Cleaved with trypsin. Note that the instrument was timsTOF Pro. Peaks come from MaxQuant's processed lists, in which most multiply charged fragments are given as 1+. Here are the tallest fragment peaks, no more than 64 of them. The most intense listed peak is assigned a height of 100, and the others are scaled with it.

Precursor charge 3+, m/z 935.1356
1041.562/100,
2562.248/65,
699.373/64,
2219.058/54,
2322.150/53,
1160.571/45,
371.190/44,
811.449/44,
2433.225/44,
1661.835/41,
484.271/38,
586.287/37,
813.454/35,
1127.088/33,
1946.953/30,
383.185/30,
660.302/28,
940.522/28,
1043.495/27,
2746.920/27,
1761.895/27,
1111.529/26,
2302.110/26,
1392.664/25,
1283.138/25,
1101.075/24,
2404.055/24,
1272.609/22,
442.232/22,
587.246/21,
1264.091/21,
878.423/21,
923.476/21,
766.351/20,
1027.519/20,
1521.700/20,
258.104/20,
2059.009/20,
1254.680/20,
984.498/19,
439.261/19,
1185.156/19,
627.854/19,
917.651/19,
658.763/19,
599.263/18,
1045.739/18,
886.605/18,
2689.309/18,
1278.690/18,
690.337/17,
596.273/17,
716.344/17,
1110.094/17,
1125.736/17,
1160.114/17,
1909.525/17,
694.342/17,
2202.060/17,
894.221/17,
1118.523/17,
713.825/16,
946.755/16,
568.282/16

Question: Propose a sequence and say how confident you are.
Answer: LQELTGSEGQVFMENVTQLLQSSHK [99%]

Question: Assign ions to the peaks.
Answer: 586.287 (y5), 699.373 (y6), 940.522 (y8), 1041.562 (y9), 1254.680 (y11), 627.854 (y11^2), 1661.835 (y14), 2219.058 (y20), 1160.571 (y21^2), 2562.248 (y23), 371.190 (b3), 484.271 (b4), 1043.495 (b10), 2433.225 (b22), 568.282 (y5-18), 923.476 (y8-17), 2202.060 (y20-17), 2302.110 (y21-18), 1272.609 (b12-17)

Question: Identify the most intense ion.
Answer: m/z 1041.562 is y9: the last 9 residues (TQLLQSSHK), charge 1+.

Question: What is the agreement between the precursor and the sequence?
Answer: The error is -0.3 ppm, given a calculated m/z of 935.1359.

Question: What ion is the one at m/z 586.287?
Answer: The signal at m/z 586.287 corresponds to y5, namely the last 5 residues (QSSHK), charge 1+.